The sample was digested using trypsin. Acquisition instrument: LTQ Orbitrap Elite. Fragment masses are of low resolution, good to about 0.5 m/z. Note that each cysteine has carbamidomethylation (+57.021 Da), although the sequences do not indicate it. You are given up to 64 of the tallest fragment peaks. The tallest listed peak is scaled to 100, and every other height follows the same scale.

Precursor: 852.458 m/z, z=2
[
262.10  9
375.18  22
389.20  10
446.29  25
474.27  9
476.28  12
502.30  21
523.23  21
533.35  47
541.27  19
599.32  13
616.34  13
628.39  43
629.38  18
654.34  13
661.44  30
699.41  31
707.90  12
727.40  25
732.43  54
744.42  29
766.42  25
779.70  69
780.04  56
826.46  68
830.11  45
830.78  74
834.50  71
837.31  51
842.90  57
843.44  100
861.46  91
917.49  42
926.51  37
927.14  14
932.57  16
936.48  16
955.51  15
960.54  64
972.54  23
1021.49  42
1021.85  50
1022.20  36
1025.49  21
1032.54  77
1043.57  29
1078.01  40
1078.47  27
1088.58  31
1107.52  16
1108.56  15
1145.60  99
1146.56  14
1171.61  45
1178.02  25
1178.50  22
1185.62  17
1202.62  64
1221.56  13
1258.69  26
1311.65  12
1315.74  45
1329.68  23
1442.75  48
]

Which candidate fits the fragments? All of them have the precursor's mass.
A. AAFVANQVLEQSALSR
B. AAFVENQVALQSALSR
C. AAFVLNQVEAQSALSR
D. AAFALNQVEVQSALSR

C; AAFVLNQVEAQSALSR. Counting the matched b and y ions gives 13 for A, 13 for B, 23 for C and 12 for D.

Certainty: 99%
Peak labels: 375.18 = y3 | 446.29 = y4 | 533.35 = y5 | 661.44 = y6 | 732.43 = y7 | 861.46 = y8 | 960.54 = y9 | 1088.58 = y10 | 1202.62 = y11 | 1315.74 = y12 | 707.90 = y13^2 | 389.20 = b4 | 502.30 = b5 | 616.34 = b6 | 744.42 = b7 | 972.54 = b9 | 1043.57 = b10 | 1171.61 = b11 | 1258.69 = b12 | 1329.68 = b13 | 1442.75 = b14 | 1185.62 = y11-NH3 | 599.32 = b6-NH3 | 727.40 = b7-NH3 | 826.46 = b8-NH3 | 955.51 = b9-NH3 | 1025.49 = b10-H2O | 1311.65 = b13-H2O | 474.27 = a5 | 262.10 = y2 or a3